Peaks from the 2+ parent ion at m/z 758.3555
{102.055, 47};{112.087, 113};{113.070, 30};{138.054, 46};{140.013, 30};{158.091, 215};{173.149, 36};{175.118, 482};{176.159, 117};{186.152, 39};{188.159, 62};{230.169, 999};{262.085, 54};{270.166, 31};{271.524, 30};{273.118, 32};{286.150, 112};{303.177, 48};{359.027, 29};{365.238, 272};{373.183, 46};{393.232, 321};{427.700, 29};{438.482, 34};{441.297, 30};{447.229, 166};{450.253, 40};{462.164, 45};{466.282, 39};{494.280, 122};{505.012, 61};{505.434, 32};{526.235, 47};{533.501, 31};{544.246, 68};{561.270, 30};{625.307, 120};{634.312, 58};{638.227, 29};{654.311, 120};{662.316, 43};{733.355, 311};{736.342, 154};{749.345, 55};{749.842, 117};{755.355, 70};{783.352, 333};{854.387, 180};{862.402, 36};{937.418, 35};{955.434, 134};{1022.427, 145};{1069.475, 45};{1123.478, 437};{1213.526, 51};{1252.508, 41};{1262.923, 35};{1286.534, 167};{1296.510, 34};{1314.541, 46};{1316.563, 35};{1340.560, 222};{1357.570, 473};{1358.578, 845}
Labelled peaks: [(175.118, "y1 +R"), (303.177, "y3 +GA"), (447.229, "y5 +GS"), (561.270, "y6 +N"), (662.316, "y7 +T"), (733.355, "y8 +A"), (862.402, "y9 +E"), (1022.427, "y10 +C[+57.0215]"), (1123.478, "y11 +T"), (393.232, "b1 +[+229.1629]-Y"), (494.280, "b2 +T"), (654.311, "b3 +C[+57.0215]"), (783.352, "b4 +E"), (854.387, "b5 +A"), (955.434, "b6 +T"), (1069.475, "b7 +N"), (1213.526, "b9 +GS"), (158.091, "y1-NH3"), (286.150, "y3-NH3"), (373.183, "y4-NH3"), (544.246, "y6-NH3"), (937.418, "b6-H2O"), (365.238, "a1"), (466.282, "a2"), (755.355, "a4"), (749.345, "parent-H2O++"), (749.842, "parent-NH3++"), (262.085, "int TC[+57.0215]"), (273.118, "int TNG"), (462.164, "int TC[+57.0215]EA"), (102.055, "Imm-E"), (112.087, "Imm-R-NH3"), (230.169, "intact tag")]
Top candidate: [+229.1629]-YTC[+57.0215]EATNGSGAR [0.99]
PTMs: a TMT 6/10/11-plex tag on the N-terminus and carbamidomethylation on C3
Theoretical neutral mass: 1514.6986 Da
Mass error: -1.4 ppm
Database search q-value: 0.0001
From protein: Myosin light chain kinase, smooth muscle (MYLK, Q15746)
Residues: 104-115
Precursor neutral mass: 1514.696 Da
Order taken from the database: G8-S9, G10-A11

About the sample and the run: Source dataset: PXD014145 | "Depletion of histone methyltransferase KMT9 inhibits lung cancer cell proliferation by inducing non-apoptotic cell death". The sample was sourced from Homo sapiens. The sample: strain: A549; material: cells; time: 3 days after transfection; medium: DMEM with 10% fetal calf serum; mixed conditions: siControl and siKMT9alpha knock-down, 4 replicates each. Protease used: trypsin. Note that the data were acquired on Q Exactive with HCD fragmentation.